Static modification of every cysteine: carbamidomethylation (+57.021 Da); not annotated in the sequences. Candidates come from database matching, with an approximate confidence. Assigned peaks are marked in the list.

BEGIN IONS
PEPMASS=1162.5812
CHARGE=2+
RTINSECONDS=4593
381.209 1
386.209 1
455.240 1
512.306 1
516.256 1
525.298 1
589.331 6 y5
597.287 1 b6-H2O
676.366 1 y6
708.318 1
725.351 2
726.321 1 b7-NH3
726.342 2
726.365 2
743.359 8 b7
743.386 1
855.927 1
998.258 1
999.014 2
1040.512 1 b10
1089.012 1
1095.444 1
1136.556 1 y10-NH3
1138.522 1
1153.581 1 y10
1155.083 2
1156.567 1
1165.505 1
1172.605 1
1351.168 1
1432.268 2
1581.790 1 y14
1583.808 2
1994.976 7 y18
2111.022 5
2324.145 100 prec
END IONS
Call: ITDPSTQPSIMSYLNSPTFPK
Match probability: 90%
Next best: -
Mods: none
Explained intensity: 77%
Bonds covered: 6 of 20
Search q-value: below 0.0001
Taxon: Flavobacterium johnsoniae

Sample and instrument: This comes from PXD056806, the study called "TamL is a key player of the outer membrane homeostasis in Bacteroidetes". Organism of origin: Flavobacterium johnsoniae. The sample: medium: CYE medium. For digestion, trypsin was used. MS/MS acquired on timsTOF Pro.